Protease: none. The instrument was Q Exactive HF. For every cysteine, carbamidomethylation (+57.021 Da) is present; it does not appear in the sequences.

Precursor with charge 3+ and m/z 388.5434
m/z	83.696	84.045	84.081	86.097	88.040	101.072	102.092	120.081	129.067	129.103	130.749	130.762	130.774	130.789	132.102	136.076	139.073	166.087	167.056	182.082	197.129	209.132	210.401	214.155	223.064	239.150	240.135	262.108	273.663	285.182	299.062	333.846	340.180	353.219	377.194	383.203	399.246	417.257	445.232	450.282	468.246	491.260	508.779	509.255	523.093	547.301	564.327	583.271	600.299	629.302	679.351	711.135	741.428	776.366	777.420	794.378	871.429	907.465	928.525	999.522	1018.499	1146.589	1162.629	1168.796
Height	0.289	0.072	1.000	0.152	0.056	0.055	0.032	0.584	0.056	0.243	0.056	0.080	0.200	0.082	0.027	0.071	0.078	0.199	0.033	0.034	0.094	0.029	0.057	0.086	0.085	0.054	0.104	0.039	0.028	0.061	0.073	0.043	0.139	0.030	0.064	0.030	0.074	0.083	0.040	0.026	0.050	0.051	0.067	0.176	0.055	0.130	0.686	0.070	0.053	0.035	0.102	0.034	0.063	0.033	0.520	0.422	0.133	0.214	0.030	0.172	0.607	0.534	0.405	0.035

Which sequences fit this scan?
KQIDDNRKF
Est. probability: 0.99
Runners-up: nothing close

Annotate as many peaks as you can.
Q-NH3 immonium at 84.05, K-NH3 immonium at 84.08, L/I immonium at 86.10, D immonium at 88.04, Q immonium at 101.07, F immonium at 120.08, y1 at 166.09, b2-H2O at 239.15, b2-NH3 at 240.14, y5 2+ at 340.18, b3-NH3 at 353.22, int NRK at 399.25, y7-H2O 2+ at 445.23, y3 at 450.28, b4-NH3 at 468.25, b8-NH3 2+ at 491.26, y8-H2O 2+ at 509.26, y4-NH3 at 547.30, y4 at 564.33, b5-NH3 at 583.27, b5 at 600.30, y5 at 679.35, y6-H2O at 776.37, y6 at 794.38, y7 at 907.47, y8-NH3 at 1018.50

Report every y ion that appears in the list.
y1, y3, y4, y5, y6 and y7.

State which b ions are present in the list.
b5.

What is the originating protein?
Integrin alpha-6 (ITGA6, P23229), residues 946 to 954.